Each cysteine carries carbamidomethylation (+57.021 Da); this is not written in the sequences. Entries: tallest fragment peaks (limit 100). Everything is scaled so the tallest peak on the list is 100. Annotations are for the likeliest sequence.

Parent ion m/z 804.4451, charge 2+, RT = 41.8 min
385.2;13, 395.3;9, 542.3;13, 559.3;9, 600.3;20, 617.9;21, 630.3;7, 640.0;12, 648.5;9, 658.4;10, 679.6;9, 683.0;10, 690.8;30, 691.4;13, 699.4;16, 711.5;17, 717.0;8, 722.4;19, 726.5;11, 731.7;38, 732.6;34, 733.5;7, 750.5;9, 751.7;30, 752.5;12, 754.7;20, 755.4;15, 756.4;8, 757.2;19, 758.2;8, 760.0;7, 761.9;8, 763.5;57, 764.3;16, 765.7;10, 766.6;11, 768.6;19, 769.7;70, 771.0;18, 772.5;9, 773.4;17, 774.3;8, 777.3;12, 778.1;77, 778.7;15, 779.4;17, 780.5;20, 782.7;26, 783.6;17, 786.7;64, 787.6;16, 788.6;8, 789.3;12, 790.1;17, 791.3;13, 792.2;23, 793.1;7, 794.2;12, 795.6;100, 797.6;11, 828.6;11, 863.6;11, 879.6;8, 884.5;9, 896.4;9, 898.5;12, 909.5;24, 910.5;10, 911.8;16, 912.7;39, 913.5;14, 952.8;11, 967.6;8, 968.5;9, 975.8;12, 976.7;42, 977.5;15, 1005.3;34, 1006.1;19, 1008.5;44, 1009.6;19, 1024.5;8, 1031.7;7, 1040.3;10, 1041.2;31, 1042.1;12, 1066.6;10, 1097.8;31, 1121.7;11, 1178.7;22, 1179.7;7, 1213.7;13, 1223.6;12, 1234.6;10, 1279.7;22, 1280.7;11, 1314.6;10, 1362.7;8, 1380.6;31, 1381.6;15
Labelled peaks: parent-H2O++ (795.6), y8 (1008.5), b13++ (731.7), y12 (1380.6), y12++ (690.8), y7 (909.5), y10 (1178.7), y11 (1279.7), y6 (780.5), b6 (600.3), y8 isotope (1009.6), b7 (699.4), y12 isotope (1381.6), y4 (542.3), b11 (1213.7), y9 (1121.7), y11 isotope (1280.7), b10 (1066.6), y7 isotope (910.5), y3 (395.3), y12-H2O (1362.7), y10 isotope (1179.7)
Peptide candidates:
1. VKTTGIVETHFTFK	very strong, 99%
Mods: none; Precursor error: +2.3 ppm

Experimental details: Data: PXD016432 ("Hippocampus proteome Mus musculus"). Species: Mus musculus. Peptides were produced with trypsin as the protease. Fragmentation was carried out by CID, with Orbitrap Fusion ETD as the instrument. Low-resolution MS/MS; allow 0.5 m/z on fragment masses.